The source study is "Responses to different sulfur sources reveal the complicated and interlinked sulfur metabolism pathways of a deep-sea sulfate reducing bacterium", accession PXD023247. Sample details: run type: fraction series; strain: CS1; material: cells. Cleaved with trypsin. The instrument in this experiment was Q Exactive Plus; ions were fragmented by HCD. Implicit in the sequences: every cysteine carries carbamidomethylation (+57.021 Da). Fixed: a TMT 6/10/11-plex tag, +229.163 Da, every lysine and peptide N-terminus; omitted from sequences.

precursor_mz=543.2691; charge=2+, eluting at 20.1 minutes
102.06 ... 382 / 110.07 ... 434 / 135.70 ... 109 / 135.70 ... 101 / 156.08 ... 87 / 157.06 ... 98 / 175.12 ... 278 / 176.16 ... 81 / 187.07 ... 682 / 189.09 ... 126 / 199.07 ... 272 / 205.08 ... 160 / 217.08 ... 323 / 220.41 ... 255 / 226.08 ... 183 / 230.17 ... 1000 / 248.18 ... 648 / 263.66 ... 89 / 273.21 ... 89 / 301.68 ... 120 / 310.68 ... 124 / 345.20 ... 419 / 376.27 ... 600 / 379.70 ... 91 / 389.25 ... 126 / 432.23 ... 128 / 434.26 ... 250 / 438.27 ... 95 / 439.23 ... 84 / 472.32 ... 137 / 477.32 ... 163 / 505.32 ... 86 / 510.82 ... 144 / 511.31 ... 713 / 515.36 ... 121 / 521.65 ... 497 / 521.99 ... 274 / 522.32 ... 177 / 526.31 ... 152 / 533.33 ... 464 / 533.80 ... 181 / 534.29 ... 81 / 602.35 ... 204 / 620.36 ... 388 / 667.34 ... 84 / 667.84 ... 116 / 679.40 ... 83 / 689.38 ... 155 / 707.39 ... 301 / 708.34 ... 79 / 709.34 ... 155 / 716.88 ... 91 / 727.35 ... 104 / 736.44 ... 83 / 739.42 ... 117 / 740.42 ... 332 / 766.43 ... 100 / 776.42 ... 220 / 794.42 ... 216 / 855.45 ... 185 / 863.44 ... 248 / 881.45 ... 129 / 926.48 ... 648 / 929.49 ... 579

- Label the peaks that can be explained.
  immonium E (102.06), y(2)-H2O (187.07), y(2) (205.08), tag ion (230.17), b(2) (434.26), b(3) (533.33), b(4)-H2O (602.35), b(4) (620.36), a(5) (679.40), b(5)-H2O (689.38), b(5) (707.39), a(6) (766.43), b(6)-H2O (776.42), b(6) (794.42), b(7)-H2O (863.44), b(7) (881.45)

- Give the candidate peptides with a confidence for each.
  GFVSSSSEG, confident

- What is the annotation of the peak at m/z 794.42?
  m/z 794.42 is assigned as b(6), that is, the first 6 residues (GFVSSS), charge 1+.